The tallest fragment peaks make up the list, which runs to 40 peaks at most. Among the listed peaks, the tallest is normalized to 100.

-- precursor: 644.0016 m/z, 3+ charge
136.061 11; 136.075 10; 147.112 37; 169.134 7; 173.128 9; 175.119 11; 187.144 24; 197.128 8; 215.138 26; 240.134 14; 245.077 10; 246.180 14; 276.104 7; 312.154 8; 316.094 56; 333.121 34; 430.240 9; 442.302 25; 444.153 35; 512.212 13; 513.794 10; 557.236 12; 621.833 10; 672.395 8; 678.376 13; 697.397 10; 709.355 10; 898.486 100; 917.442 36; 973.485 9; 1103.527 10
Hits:
1) EGM[Oxidation]QLISEKPETEPVVK | 99%
PTMs: oxidation on M3
Precursor error: +3.4 ppm
Share of listed intensity explained: 63%
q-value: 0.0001
Neutral mass: 1928.983 Da
Order taken from the database: E1-L5, S7-E8, P10-E11, T12-E13
Matched peaks: {"y1": 147.11, "internal PV-CO": 169.13, "y3++": 173.13, "internal PV": 197.13, "y2": 246.18, "b3-H2O": 316.09, "internal GM[Oxidation]Q": 333.12, "y4": 442.30, "b4-H2O": 444.15, "y9++": 513.79, "b5-H2O": 557.24, "y11++": 621.83, "y6": 672.40, "y12++": 678.38, "y8": 898.49}

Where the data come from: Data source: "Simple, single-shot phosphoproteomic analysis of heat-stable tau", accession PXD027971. Organisms in this study: Macaca mulatta and Rattus norvegicus. Sample details: material: dorsolateral prefrontal cortex; time: 28.6 years of age; age group: aged; extract: heat-stable fraction, total lysate (unenriched). Protease used: trypsin. Measured on Q Exactive.